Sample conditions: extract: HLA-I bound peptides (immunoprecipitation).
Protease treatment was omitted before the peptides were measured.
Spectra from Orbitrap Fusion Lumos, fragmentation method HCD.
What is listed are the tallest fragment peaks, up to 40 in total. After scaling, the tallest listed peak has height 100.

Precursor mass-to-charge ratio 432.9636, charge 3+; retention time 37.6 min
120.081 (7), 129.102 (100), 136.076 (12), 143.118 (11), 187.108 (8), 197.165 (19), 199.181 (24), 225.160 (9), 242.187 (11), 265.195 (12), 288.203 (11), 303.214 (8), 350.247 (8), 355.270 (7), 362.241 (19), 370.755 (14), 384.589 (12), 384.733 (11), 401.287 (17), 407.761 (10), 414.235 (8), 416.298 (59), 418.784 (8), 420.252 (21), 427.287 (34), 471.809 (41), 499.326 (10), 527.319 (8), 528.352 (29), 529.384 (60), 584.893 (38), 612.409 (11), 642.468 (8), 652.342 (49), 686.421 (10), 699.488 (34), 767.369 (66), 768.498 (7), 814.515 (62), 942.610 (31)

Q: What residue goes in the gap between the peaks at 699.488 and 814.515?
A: Spacing 115.027 -> aspartate (D), residue mass 115.027.

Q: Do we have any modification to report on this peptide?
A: The answer is no.

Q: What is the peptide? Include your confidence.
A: KLIKDGLIIRK
How sure: 99%

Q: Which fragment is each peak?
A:
129.102 y1-18
225.160 b2-17
242.187 b2
265.195 y4(2+)
303.214 y2
350.247 y6(2+)
355.270 b3
407.761 y7(2+)
414.235 internal IKDG
416.298 y3
427.287 p-17(3+)
471.809 y8(2+)
528.352 y9(2+)
529.384 y4
584.893 y10(2+)
642.468 y5
699.488 y6
768.498 b7
814.515 y7
942.610 y8

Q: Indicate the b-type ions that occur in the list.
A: b2, b3 and b7.

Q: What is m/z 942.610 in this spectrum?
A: The peak at m/z 942.610 is the ion y8, which here means the last 8 residues (KDGLIIRK), charge 1+.

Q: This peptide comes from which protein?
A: Large ribosomal subunit protein eL19 (RPL19, P84098), residues 43 to 53.

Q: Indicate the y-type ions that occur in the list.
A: y2, y3, y4, y5, y6, y7, y8, y9 and y10.